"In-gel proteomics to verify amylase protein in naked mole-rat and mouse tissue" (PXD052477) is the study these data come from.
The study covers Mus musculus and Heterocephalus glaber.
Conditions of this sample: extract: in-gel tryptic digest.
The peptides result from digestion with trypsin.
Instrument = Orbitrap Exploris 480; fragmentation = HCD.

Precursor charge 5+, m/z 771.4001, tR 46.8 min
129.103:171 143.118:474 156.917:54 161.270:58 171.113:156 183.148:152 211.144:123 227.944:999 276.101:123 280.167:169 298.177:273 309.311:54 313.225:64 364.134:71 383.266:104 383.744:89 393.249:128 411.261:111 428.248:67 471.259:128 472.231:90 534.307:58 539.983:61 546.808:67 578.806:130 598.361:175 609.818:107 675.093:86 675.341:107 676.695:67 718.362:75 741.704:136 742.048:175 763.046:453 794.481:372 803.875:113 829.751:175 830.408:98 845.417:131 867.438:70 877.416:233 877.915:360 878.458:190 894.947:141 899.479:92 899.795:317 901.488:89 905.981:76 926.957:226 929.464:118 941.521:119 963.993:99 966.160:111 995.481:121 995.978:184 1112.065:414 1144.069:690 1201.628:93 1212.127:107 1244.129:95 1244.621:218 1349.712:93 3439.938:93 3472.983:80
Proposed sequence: GLGLKEPVM(ox)QSPLSLPSLHVFGDTDRVIPSQESM(ox)R
Estimated confidence: 90%
Competing matches: none found
Modified residues: oxidation on M9 and oxidation on M34; Molecular formula: C167H274N46O54S2; Theoretical neutral mass: 3851.9550 Da; Intensity explained: 65%; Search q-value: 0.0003; Neutral mass: 3851.964 Da; Residues whose order the peaks leave open: G1-L2, G3-E6, P7-V8, Q10-S11, S14-L15, P16-L18, G22-D25, R26-R35
Ion assignments: 609.818 = y(10)^2, 803.875 = y(14)^2, 877.416 = y(15)^2, 926.957 = y(16)^2, 995.481 = y(17)^2, 1144.069 = y(20)^2, 763.046 = y(20)^3, 1244.129 = y(22)^2, 829.751 = y(22)^3, 867.438 = y(23)^3, 899.795 = y(24)^3, 171.113 = b(2), 598.361 = b(6), 794.481 = b(8), 941.521 = b(9), 471.259 = b(9)^2, 578.806 = b(11)^2, 845.417 = y(15)-CH4SO^2, 894.947 = y(16)-CH4SO^2, 1112.065 = y(20)-CH4SO^2, 1212.127 = y(22)-CH4SO^2, 1349.712 = b(13)-NH3, 1201.628 = b(23)-NH3^2, 143.118 = a(2), 183.148 = internal PL-CO, 211.144 = internal PL, 276.101 = internal M(ox)Q, 280.167 = internal SPL-H2O, 298.177 = internal SPL, 411.261 = internal PLSL, 534.307 = internal PSLHV, 877.915 = y(15)^2 M+1, 995.978 = y(17)^2 M+1, 1244.621 = y(22)^2 M+1